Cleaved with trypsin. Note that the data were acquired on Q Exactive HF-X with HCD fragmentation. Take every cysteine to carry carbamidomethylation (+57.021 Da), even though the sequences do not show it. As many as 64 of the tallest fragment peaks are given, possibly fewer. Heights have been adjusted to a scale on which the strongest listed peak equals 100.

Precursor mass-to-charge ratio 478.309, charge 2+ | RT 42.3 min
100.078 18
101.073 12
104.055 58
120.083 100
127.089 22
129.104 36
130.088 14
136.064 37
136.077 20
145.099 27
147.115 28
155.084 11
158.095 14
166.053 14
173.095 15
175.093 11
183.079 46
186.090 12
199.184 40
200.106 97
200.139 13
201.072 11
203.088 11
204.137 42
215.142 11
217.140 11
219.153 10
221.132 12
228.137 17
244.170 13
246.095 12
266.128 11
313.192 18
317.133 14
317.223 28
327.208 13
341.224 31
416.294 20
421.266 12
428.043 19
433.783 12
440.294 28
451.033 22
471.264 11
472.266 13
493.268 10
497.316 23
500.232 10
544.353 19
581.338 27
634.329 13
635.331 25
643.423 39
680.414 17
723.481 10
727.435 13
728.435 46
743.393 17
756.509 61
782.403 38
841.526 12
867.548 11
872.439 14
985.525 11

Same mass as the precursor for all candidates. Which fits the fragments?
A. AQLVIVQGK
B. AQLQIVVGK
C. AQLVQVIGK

C fits best. Matches (b and y ions) = 7 for A, 6 for B and 9 for C.

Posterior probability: 99%
Identified fragments:
- Imm-Q, 101.07
- y(1)-H2O+, 129.10
- y(1)-NH3+, 130.09
- y(1)+, 147.12
- b(2)-NH3+, 183.08
- b(2)+, 200.11
- y(4)-NH3++, 200.14
- y(2)+, 204.14
- b(3)+, 313.19
- y(3)+, 317.22
- int VQV, 327.21
- int QLV, 341.22
- y(4)+, 416.29
- int LVQV, 440.29
- y(5)+, 544.35
- y(6)+, 643.42
- y(7)+, 756.51
- y(8)-NH3+, 867.55